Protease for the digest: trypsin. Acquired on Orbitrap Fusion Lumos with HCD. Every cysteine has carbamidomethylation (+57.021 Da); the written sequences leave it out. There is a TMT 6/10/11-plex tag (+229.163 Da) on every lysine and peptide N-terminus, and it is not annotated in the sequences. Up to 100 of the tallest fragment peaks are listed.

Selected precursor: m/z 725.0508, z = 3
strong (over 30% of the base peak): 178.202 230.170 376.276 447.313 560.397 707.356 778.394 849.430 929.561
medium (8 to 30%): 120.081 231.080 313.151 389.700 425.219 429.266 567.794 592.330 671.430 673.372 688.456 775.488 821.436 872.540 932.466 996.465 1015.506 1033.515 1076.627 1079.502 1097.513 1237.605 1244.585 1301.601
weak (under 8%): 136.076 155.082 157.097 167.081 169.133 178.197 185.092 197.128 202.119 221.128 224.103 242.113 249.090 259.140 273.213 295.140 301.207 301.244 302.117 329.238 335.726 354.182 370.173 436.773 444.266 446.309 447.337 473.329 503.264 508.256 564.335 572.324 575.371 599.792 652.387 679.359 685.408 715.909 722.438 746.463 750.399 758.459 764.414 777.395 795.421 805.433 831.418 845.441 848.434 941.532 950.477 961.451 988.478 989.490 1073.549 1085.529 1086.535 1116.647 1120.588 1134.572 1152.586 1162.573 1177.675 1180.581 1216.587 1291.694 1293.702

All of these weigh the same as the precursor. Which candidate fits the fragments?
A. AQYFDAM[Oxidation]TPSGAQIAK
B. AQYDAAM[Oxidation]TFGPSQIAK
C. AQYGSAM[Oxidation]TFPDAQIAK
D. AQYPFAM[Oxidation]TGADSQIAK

Choose B, AQYDAAM[Oxidation]TFGPSQIAK. Matched b and y fragment ions: 7 for A, 20 for B, 7 for C and 8 for D.

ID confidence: 0.99
Marked peaks: 120.081: imm F; 136.076: imm Y; 155.082: GP internal; 157.097: PS-CO internal; 167.081: PS-H2O internal; 185.092: PS internal; 224.103: GPS-H2O internal; 230.170: tag ion; 231.080: M[Oxidation]T-H2O internal; 242.113: GPS internal; 249.090: M[Oxidation]T internal; 273.213: a(1); 295.140: PSQ-H2O internal; 301.207: b(1); 313.151: PSQ internal; 370.173: GPSQ internal; 376.276: y(1); 429.266: b(2); 436.773: y(6)^2; 447.313: y(2); 560.397: y(3); 564.335: a(3); 592.330: b(3); 671.430: y(4)-NH3; 679.359: a(4); 688.456: y(4); 707.356: b(4); 750.399: a(5); 758.459: y(5)-NH3; 775.488: y(5); 778.394: b(5); 821.436: a(6); 831.418: b(6)-H2O; 849.430: b(6); 872.540: y(6); 929.561: y(7); 932.466: b(7)-CH4SO; 996.465: b(7); 1033.515: b(8)-CH4SO; 1076.627: y(8); 1079.502: b(8)-H2O; 1097.513: b(8); 1177.675: y(9); 1180.581: b(9)-CH4SO; 1216.587: a(9); 1237.605: b(10)-CH4SO; 1244.585: b(9); 1301.601: b(10)
Probably co-isolated: VDGALCLDK, charge 2, m/z 724.91; its peaks: 444.266: b(2); 572.324: b(4); 685.408: b(5); 764.414: y(4); 845.441: b(6); 1073.549: b(8); 1120.588: y(8)